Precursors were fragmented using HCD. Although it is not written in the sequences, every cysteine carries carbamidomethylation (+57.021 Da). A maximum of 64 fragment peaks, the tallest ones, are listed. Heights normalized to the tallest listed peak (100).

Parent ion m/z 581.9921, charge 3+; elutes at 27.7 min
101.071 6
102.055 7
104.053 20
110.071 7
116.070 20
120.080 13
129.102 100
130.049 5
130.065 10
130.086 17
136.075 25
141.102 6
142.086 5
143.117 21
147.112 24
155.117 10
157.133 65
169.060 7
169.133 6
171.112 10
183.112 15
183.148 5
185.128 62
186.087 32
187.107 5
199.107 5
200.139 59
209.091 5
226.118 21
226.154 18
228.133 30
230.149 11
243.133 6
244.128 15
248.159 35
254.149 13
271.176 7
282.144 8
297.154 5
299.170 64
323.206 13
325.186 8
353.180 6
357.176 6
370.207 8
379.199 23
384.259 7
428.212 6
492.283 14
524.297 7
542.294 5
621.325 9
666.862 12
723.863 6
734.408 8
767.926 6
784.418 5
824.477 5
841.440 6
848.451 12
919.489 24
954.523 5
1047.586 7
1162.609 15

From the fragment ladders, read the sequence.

The precursor's neutral mass is 1742.954 Da, given m/z 581.9921 and charge 3+.

y ladder as read from the C-terminus, with water plus a proton (19.018) as the base:
y1 147.112: +128.094 = K
y2 248.159: +101.047 = T
y3 379.199: +131.040 = M
y4 492.283: +113.084 = L/I
y5 621.325: +129.042 = E
y6 734.408: +113.083 = L/I
y7 848.451: +114.043 = N
y8 919.489: +71.038 = A
y9 1047.586: +128.097 = K
y10 1162.609: +115.023 = D
End of the y ladder to MH+: 581.35 = residues not identified by this step

b series read N-terminus first; origin at a proton (1.007):
b2 185.128: +184.121 = a gap that may be A + L/I (this step gives no order)
b3 299.170: +114.042 = N

Across the two ladders, b 299.170 to the complement of y 1162.609: 283.19 = residues not identified by this step

Putting the steps together: (184.121 Da)N(283.19 Da)DKANLELMTK. This is not a full sequence. Any L could be I.

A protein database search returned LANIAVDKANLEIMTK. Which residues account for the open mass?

LA weighs 184.121, for the gap of 184.121.
IAV weighs 283.190, for the gap of 283.19.
Its calculated mass is 1742.960 Da, and the precursor gives 1742.954.

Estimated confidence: 99%
What each peak is:
102.055,imm. E
104.053,imm. M
116.070,y_2-NH3++
129.102,y_1-H2O
130.086,y_1-NH3
143.117,internal-AV-CO
147.112,y_1
157.133,a_2
171.112,internal-AV
185.128,b_2
186.087,internal-AN
200.139,internal-KA
228.133,internal-NI
230.149,y_2-H2O
243.133,internal-LE
244.128,internal-DK
248.159,y_2
271.176,a_3
282.144,b_3-NH3
299.170,b_3
357.176,internal-NLE
370.207,internal-ANIA
379.199,y_3
428.212,internal-ANLE
492.283,y_4
524.297,y_9++
621.325,y_5
666.862,y_12++
734.408,y_6
848.451,y_7
919.489,y_8
1047.586,y_9
1162.609,y_10